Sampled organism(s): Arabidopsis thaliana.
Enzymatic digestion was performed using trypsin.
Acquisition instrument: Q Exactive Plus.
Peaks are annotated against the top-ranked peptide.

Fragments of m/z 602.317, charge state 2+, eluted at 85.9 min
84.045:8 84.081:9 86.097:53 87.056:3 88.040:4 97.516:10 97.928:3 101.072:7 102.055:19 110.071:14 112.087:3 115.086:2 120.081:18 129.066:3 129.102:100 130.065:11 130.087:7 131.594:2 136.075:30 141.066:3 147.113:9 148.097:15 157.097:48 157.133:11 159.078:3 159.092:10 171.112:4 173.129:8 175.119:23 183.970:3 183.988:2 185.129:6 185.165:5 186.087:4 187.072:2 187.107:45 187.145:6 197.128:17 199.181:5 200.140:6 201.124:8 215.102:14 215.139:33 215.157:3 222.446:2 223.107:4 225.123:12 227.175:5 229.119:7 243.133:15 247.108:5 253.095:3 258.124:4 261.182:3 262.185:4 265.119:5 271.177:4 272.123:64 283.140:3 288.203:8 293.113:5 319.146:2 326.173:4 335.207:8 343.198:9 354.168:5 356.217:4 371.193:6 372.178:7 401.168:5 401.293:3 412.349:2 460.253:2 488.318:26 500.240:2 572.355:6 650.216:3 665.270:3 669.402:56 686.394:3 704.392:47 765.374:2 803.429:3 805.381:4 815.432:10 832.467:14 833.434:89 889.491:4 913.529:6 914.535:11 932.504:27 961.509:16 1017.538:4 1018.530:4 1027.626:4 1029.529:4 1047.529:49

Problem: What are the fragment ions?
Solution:
mz,ion
175.119,y1
288.203,y2
488.318,y4
704.392,y6
833.434,y7
932.504,y8
1047.529,y9
157.097,b2
272.123,b3
371.193,b4
271.177,y2-NH3
129.102,a2
343.198,a4
173.129,SI-CO internal
187.107,VD-CO internal
199.181,IL-CO internal
201.124,SI internal
215.102,VD internal
227.175,IL internal
229.119,VE internal
84.045,imm. E-H2O
86.097,imm. L/I
88.040,imm. D
102.055,imm. E
112.087,imm. R-NH3

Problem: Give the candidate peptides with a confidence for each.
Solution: GVDVETDSILR - almost certain, 99%
Further peaks fit a co-eluting peptide: EIEYPGQVLR [z=2] - b2 243.133, b3 372.178, y5 572.355, y6 669.402, y7 832.467, y8 961.509, b9 1029.529